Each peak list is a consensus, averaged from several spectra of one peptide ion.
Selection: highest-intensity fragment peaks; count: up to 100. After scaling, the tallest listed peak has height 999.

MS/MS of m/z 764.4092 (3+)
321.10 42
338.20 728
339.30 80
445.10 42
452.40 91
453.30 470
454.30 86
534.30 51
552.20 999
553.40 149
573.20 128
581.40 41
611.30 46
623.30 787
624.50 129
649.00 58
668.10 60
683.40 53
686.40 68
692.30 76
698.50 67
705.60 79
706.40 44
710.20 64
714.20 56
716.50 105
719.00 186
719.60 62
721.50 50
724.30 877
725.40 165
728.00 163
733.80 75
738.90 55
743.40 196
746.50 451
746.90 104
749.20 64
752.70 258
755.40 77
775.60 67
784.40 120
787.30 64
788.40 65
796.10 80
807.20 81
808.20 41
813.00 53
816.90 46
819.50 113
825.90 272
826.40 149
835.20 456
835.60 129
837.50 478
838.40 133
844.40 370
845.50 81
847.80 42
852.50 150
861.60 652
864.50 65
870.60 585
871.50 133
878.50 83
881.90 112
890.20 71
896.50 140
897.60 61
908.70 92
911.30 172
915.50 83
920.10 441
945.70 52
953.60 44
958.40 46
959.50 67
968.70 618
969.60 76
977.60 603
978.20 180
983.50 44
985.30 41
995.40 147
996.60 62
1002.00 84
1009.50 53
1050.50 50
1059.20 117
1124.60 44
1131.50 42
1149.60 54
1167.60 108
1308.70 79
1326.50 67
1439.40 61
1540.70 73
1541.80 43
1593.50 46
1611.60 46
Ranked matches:
1. GTISDELKPLIESALTAVDYR (very high, 99%)
Theoretical neutral mass: 2290.2056 Da
Species: Schizosaccharomyces pombe
Explained peaks:
321.10 → y2-NH3
338.20 → y2
453.30 → y3
454.30 → y3 isotope
534.30 → y4-H2O
552.20 → y4
623.30 → y5
649.00 → b12++
683.40 → b13-H2O++
692.30 → b13++
719.00 → b14-H2O++
724.30 → y6
725.40 → y6 isotope
728.00 → b14++
784.40 → b15++
788.40 → y14++
819.50 → y7-H2O
825.90 → b16-H2O++
835.20 → b16++
837.50 → y7
838.40 → y7 isotope
844.40 → b8
845.50 → b8 isotope
861.60 → b17-H2O++
870.60 → b17++
920.10 → b18++
968.70 → b19-H2O++
977.60 → b19++
995.40 → y9
996.60 → y9 isotope
1002.00 → y18-NH3++ or y18-H2O++
1059.20 → b20++
1124.60 → y10
1149.60 → b11-H2O
1167.60 → b11

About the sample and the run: Organism(s): Schizosaccharomyces pombe. Fragmentation method: CID. MS2 resolution: low (0.5 m/z tolerance).